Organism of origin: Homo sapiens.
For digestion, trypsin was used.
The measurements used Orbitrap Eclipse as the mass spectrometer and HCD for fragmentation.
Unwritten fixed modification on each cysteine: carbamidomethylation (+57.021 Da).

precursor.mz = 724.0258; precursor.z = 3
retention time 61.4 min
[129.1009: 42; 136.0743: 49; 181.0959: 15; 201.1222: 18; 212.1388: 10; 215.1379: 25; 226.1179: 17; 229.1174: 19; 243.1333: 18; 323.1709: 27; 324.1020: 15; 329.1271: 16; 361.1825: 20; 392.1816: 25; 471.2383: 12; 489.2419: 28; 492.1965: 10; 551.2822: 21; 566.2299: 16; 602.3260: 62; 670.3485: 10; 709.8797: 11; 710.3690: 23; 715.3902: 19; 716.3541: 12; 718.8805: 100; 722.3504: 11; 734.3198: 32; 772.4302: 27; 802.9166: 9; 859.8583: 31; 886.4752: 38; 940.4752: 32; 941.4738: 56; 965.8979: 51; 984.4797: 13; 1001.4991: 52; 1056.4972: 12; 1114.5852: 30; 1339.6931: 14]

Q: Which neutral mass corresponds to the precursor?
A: Taking the proton mass 1.00728 off the m/z and then multiplying by 3 gives 2169.056 Da.

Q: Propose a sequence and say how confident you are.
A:
* EIYCPAPPQIDNGIIQGER, very high

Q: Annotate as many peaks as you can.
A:
136.0743	imm Y
181.0959	y3++
201.1222	internal ID-CO
215.1379	a2
226.1179	internal PQ
229.1174	internal ID
243.1333	b2
323.1709	internal PPQ
324.1020	internal YC
329.1271	internal CPA
361.1825	y3
471.2383	y4-H2O
489.2419	y4
551.2822	internal PPQID
566.2299	b4
602.3260	y5
670.3485	y12++
709.8797	y13-H2O++
710.3690	y13-NH3++
718.8805	y13++
734.3198	b6
772.4302	y7
802.9166	y15++
886.4752	y8
984.4797	y9-NH3
1001.4991	y9
1056.4972	b9
1114.5852	y10
1339.6931	y12

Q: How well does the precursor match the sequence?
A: The error is +1.4 ppm, given a calculated m/z of 724.0248.

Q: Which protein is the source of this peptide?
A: Complement decay-accelerating factor (CD55, P08174), residues 222 to 240.

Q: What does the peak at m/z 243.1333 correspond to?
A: You are looking at b2 at m/z 243.1333, which corresponds to the first 2 residues (EI), charge 1+.

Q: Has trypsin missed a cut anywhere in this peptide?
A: Count: 0.